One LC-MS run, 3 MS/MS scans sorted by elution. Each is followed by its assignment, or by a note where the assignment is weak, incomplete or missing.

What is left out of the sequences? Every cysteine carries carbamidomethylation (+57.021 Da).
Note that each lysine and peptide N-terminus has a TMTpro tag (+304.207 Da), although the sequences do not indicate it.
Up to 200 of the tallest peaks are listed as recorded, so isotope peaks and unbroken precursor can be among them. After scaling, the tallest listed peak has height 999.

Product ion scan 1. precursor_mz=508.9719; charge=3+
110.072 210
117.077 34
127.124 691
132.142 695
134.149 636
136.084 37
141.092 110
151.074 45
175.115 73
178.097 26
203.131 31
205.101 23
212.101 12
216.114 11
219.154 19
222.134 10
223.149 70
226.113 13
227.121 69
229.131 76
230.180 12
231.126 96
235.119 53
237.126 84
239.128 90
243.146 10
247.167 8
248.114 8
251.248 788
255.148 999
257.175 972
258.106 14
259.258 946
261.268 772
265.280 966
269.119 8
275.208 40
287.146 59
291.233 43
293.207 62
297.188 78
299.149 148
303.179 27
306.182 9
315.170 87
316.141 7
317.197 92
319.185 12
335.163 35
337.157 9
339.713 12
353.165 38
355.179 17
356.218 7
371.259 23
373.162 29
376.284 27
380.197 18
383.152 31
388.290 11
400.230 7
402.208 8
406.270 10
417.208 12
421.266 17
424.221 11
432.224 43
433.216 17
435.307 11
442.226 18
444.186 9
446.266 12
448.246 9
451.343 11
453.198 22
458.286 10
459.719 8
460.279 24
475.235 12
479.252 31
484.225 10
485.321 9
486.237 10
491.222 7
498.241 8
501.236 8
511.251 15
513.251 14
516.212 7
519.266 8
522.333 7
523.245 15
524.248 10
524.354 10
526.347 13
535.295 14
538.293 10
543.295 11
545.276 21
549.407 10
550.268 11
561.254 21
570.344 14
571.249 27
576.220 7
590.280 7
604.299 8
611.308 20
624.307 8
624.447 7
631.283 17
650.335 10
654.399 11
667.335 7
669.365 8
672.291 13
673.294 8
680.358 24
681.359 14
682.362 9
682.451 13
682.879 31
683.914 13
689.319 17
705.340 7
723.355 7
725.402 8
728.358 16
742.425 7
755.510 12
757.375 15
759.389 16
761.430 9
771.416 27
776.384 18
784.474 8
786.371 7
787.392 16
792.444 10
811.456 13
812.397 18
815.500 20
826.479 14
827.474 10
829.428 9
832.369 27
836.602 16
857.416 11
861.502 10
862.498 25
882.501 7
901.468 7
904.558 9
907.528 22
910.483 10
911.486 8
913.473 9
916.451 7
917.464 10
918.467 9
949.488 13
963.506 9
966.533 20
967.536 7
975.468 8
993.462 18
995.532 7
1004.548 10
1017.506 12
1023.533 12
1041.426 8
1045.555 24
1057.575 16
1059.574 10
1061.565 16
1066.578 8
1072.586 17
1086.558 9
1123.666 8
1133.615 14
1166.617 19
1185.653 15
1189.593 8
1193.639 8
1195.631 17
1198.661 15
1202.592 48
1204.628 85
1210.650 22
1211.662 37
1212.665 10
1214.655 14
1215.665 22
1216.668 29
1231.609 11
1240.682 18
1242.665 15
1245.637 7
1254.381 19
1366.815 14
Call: VKQEEQR
Est. probability: 0.50
Runners-up: another sequence or form (confidence 0.50)
Peak identities: 132.142 reporter, 127.124 reporter, 134.149 reporter, 432.224 y3, 376.284 a1, 303.179 y2, 561.254 y4, 689.319 y5, 672.291 y5-NH3, 673.294 y5-NH3 iso1

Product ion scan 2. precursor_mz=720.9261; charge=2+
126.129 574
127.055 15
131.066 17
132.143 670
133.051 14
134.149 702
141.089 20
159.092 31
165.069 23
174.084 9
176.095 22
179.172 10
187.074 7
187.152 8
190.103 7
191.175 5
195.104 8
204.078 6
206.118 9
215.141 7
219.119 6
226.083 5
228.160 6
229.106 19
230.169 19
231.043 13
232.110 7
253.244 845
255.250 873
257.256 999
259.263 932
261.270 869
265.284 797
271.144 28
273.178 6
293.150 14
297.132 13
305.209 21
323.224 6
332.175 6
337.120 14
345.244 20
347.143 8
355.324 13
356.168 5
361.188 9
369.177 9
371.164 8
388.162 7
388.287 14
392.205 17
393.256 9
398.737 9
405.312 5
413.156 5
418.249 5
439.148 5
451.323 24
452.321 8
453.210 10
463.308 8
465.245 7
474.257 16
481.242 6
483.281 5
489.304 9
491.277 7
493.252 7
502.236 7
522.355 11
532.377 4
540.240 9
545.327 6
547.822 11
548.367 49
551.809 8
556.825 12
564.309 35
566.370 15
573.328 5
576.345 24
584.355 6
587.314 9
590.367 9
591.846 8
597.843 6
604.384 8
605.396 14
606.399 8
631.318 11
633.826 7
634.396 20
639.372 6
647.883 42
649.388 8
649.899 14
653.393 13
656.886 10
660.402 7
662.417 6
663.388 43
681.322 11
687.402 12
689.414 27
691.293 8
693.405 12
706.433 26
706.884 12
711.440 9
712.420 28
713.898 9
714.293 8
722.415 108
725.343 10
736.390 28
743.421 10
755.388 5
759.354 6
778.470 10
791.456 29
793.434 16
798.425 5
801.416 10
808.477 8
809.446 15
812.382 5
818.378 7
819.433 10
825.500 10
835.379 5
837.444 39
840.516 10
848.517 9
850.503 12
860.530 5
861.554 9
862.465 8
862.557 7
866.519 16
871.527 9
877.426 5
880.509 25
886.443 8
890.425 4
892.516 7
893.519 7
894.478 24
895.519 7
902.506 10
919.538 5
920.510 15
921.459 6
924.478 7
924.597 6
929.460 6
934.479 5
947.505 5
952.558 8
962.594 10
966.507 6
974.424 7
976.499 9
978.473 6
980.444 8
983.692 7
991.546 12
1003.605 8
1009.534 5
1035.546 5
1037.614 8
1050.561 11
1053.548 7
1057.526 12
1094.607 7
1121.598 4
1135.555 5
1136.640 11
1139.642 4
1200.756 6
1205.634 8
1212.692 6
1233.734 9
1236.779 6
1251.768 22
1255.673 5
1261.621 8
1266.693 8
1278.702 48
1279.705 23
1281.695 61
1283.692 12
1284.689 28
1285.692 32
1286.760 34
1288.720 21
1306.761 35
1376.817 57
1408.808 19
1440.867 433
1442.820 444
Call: no reliable match

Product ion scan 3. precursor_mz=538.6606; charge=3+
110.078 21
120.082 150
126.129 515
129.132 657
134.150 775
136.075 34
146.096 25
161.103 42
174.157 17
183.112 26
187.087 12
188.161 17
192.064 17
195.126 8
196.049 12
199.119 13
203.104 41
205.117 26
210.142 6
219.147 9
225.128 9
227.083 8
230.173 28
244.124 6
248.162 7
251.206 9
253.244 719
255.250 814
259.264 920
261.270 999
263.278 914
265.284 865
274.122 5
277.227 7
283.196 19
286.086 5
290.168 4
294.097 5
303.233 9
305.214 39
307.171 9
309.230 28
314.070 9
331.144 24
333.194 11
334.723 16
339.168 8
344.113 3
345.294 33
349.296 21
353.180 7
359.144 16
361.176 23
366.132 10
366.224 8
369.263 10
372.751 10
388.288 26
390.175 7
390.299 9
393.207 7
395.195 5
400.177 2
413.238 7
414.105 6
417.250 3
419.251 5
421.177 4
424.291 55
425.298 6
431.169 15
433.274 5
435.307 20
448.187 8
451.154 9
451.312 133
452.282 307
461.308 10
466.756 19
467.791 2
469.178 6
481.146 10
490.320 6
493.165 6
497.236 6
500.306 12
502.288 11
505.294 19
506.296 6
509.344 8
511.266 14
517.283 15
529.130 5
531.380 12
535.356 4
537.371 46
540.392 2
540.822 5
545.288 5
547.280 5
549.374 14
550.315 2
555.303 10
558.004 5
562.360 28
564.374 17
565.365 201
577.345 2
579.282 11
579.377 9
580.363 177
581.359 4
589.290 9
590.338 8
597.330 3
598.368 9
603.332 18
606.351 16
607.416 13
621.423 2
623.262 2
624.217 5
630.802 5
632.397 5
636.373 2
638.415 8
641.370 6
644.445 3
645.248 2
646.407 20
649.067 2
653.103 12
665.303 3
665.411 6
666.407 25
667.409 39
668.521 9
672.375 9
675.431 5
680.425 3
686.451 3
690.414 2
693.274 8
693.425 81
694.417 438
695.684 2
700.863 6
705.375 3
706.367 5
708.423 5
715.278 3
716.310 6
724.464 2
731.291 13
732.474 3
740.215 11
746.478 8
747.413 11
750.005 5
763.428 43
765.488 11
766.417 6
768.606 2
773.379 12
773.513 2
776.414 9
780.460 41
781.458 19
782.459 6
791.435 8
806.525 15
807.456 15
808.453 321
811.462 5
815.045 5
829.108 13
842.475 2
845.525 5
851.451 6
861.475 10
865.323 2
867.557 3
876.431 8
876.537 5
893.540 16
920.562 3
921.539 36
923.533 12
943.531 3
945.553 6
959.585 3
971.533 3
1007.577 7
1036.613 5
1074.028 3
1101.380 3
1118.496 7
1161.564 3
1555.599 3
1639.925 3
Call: FLENLLEK
Est. probability: 0.90
Peak identities: 134.150 reporter, 129.132 reporter, 126.129 reporter, 694.417 b3, 808.453 b4, 452.282 b1, 565.365 b2, 580.363 y2, 120.082 immonium F, 451.312 y1, 424.291 a1, 780.460 a4, 305.214 intact tag, 921.539 b5, 562.360 y2-H2O, 666.407 a3, 781.458 a4 iso1, 893.540 a5, 806.525 y4, 791.435 b4-NH3, 425.298 a1 iso1, 782.459 a4 iso2, 675.431 y3-H2O, 920.562 y5

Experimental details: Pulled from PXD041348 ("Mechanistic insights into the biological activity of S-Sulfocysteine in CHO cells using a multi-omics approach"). Organism of origin: Cricetulus griseus. The sample: run type: fraction series; strain: CHO-K1 GS; material: cells; extract: tryptic peptides, high pH reversed-phase fraction; fraction: fraction 3. The proteins had been digested by trypsin. The mass spectrometer was timsTOF Pro.